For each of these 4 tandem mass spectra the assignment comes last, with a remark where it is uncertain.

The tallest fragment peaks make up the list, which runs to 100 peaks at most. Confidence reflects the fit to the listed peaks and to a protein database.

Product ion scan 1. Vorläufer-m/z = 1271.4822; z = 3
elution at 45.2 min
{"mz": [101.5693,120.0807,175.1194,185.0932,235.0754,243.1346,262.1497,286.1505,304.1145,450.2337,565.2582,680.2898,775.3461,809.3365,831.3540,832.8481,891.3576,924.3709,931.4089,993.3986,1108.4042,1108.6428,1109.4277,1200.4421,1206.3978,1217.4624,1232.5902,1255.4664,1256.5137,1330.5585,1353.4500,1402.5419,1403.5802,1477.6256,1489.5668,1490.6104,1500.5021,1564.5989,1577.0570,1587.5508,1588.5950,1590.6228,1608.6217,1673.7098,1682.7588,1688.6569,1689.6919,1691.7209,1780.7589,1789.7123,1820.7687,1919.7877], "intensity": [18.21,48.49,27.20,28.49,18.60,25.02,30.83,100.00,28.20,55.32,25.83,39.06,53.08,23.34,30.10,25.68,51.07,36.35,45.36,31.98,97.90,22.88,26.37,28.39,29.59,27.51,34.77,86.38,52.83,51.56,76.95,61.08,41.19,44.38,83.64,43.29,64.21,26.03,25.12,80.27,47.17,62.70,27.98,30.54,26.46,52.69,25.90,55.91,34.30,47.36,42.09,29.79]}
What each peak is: 175.1194 = y1; 262.1497 = y2; 450.2337 = y4; 565.2582 = y5; 680.2898 = y6; 809.3365 = y7; 924.3709 = y8; 1206.3978 = y10; 1353.4500 = y11; 1500.5021 = y12; 1587.5508 = y13; 286.1505 = b2; 775.3461 = b7; 1217.4624 = b11; 1564.5989 = b14; 1108.4042 = y10-H3PO4; 1255.4664 = y11-H3PO4; 1402.5419 = y12-H3PO4; 1489.5668 = y13-H3PO4; 1590.6228 = y14-H3PO4; 931.4089 = b9-H3PO4; 1200.4421 = b11-NH3; 235.0754 = int(M(ox)S); 243.1346 = int(EL); 304.1145 = int(SSE); 120.0807 = imm. F
Best candidate: REPGGYDSS(ph)STLM(ox)SSELETTSFFDS(ph)DEDDSTSR at M+1
How sure: 30%
Other candidates: REPGGYDS(ph)SSTLM(ox)SSELETTSFFDS(ph)DEDDSTSR at M+1 (confidence 30%); REPGGYDSSS(ph)TLM(ox)SSELETTSFFDS(ph)DEDDSTSR at M+1 (confidence 15%); REPGGYDSSST(ph)LM(ox)SSELETTSFFDS(ph)DEDDSTSR at M+1 (confidence 10%)
Taxon: Homo sapiens

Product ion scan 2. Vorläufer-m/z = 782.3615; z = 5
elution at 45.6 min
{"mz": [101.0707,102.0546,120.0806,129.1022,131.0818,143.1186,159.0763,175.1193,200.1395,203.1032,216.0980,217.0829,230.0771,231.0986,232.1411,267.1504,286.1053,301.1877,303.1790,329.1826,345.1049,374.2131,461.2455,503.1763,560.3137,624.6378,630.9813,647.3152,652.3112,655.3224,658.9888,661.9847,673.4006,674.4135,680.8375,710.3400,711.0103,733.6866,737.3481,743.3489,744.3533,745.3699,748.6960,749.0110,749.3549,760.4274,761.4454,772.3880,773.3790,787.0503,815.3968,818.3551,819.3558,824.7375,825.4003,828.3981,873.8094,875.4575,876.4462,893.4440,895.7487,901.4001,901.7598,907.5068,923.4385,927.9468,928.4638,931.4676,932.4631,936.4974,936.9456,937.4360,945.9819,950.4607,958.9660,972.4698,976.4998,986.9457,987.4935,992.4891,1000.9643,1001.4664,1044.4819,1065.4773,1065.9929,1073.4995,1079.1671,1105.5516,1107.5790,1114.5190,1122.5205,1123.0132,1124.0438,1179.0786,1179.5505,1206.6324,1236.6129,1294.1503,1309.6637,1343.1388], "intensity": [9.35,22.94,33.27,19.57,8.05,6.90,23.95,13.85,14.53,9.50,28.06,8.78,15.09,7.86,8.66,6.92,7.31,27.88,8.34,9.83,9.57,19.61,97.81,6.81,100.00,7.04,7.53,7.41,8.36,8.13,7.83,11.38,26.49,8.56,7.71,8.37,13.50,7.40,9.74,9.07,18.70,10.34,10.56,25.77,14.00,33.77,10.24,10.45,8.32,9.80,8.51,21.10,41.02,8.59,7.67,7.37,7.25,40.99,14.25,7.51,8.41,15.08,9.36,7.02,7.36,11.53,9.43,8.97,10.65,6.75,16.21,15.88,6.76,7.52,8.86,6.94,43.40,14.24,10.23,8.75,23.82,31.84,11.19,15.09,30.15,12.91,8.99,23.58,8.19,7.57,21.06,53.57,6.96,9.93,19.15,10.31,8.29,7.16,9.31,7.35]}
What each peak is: 175.1193 = y1; 303.1790 = y2; 374.2131 = y3; 461.2455 = y4; 560.3137 = y5; 673.4006 = y6; 760.4274 = y7; 875.4575 = y8; 976.4998 = y9; 1105.5516 = y10; 159.0763 = b2; 216.0980 = b3; 329.1826 = b4; 744.3533 = b8; 655.3224 = b13++; 772.3880 = b15++; 936.9456 = b20++; 1000.9643 = b21++; 1065.4773 = b22++; 1122.5205 = b23++; 652.3112 = y12-H2O++; 927.9468 = b20-H2O++; 131.0818 = a2; 301.1877 = a4; 203.1032 = int(TE-CO); 217.0829 = int(DT); 230.0771 = int(DN); 231.0986 = int(TE); 345.1049 = int(DND); 101.0707 = imm. Q; 102.0546 = imm. E; 120.0806 = imm. F; 1001.4664 = b21++ M+1; 1123.0132 = b23++ M+1
Best candidate: TGGIGDSRPPSFHPHAGGGSQENLDNDTETDSLVSAQR at M+1
How sure: 40%
Other candidates: TGGIGDSRPPSFHPHAGGGSQ(deam)ENLDNDTETDSLVSAQR (confidence 20%); TGGIGDSRPPSFHPHAGGGSQEN(deam)LDNDTETDSLVSAQR (confidence 20%)

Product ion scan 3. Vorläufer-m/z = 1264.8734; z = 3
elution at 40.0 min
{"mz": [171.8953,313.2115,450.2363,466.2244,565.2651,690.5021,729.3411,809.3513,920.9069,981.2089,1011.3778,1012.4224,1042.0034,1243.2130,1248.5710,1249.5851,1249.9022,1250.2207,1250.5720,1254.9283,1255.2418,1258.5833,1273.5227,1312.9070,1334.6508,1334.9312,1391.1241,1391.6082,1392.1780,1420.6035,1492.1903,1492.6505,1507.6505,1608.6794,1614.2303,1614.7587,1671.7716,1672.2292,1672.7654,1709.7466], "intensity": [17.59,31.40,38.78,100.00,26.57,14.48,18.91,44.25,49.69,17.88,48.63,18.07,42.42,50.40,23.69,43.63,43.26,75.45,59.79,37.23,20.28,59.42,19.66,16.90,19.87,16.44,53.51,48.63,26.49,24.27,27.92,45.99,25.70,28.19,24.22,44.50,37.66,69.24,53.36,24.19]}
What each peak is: 450.2363 = y4; 565.2651 = y5; 1011.3778 = y9; 313.2115 = b2; 466.2244 = b8++; 920.9069 = b17++; 1391.1241 = b25++
Best candidate: RREPGGYDSSSTLMSSELETTSFFDSDEDDSTSR at M+1
How sure: 60%

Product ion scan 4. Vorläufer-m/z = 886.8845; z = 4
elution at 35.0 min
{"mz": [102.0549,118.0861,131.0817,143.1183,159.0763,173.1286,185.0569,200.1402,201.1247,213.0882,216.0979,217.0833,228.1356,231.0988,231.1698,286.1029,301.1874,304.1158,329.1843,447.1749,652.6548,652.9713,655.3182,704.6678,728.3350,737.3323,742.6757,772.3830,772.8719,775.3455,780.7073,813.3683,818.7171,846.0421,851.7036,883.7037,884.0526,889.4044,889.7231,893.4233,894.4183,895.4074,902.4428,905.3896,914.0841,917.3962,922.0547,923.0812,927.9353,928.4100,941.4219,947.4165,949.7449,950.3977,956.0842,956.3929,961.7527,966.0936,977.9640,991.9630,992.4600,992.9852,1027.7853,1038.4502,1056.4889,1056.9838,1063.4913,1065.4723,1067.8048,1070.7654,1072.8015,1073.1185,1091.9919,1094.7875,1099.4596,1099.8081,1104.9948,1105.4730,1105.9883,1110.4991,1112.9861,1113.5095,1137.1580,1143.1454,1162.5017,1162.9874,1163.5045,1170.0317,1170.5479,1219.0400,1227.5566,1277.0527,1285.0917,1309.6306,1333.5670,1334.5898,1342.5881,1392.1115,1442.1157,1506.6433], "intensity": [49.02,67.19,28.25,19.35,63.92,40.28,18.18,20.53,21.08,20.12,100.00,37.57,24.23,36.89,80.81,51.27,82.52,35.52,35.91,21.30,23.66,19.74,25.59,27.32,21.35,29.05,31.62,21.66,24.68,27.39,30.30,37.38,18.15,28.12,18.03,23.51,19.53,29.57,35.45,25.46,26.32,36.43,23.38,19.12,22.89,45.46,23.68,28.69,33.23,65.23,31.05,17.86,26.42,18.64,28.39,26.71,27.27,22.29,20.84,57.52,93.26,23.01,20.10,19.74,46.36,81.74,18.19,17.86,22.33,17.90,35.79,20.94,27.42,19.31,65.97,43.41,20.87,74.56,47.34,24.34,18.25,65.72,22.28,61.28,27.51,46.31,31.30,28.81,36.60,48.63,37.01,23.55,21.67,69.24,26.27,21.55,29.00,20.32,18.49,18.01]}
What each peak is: 118.0861 = y1; 231.1698 = y2; 1072.8015 = y30+++; 1110.4991 = y31+++; 159.0763 = b2; 216.0979 = b3; 329.1843 = b4; 1309.6306 = b13; 655.3182 = b13++; 772.3830 = b15++; 893.4233 = b19++; 1105.4730 = b22++; 737.3323 = b22+++; 1162.5017 = b23++; 775.3455 = b23+++; 1219.0400 = b24++; 1333.5670 = b26++; 1143.1454 = b33+++; 927.9353 = b20-H3PO4++; 991.9630 = b21-H3PO4++; 1056.4889 = b22-H3PO4++; 1113.5095 = b23-H3PO4++; 1170.0317 = b24-H3PO4++; 1227.5566 = b25-H3PO4++; 131.0817 = a2; 301.1874 = a4; 228.1356 = int(GGI); 286.1029 = int(TDS-H2O); 304.1158 = int(TDS); 447.1749 = int(DTET); 102.0549 = imm. E; 992.4600 = b21-H3PO4++ M+1; 1056.9838 = b22-H3PO4++ M+1
Best candidate: TGGIGDSRPPSFHPHAGGGS(ph)QENLDNDTETDSLV
How sure: 90%
Modifications: phosphorylation on S20
Error: -2.4 ppm
Backbone bonds with an ion: 12 of 33
Taxon: Homo sapiens

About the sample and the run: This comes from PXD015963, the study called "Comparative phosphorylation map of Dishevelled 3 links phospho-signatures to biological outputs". The biological material was derived from Homo sapiens. FLAG-DVL3 immunoprecipitation, SDS-PAGE band excision, trypsin then chymotrypsin in-gel digestion; 1/10 analysed directly, 9/10 TiO2 phosphopeptide enriched; nanoLC C18 65 min gradient, Orbitrap Elite top10 DDA with HCD. Protein cleavage by trypsin. Acquired on LTQ Orbitrap Elite with HCD.